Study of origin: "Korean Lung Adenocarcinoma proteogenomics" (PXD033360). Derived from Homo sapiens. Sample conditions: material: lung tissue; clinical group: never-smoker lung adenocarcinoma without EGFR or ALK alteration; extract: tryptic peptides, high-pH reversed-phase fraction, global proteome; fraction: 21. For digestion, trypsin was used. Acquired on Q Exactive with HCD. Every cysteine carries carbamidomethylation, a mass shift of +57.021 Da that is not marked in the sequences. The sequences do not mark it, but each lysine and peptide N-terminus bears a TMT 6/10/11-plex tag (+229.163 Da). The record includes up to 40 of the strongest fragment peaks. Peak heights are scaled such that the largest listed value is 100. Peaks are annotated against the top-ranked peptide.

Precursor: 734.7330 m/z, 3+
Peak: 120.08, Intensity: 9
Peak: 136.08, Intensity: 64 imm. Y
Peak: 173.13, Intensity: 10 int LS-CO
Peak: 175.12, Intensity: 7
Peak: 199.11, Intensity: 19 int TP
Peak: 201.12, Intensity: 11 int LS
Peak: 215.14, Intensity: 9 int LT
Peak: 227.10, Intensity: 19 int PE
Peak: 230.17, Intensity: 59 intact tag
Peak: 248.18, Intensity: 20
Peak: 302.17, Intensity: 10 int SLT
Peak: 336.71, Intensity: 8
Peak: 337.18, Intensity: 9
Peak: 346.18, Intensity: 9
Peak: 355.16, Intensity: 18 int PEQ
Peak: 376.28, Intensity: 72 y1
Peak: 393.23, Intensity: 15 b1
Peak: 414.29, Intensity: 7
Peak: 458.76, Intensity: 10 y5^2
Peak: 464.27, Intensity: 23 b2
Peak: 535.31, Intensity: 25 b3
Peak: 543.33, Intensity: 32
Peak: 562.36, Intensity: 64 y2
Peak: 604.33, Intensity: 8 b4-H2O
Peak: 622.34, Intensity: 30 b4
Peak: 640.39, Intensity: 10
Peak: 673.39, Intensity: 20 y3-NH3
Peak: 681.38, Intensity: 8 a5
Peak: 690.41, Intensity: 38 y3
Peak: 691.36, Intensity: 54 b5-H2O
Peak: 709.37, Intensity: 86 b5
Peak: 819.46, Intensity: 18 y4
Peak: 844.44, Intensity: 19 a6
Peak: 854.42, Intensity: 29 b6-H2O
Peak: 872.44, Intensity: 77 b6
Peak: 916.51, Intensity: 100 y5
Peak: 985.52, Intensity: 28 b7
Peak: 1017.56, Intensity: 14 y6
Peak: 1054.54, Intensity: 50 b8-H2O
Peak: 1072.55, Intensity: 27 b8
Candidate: YAASSYLSLTPEQWK (confident)
Mods: only the fixed ones; Chemical formula: C97[13C]8H158N20[15N]2O29; Mass error: -0.1 ppm; Share of listed intensity explained: 90%; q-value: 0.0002; Order taken from the database: none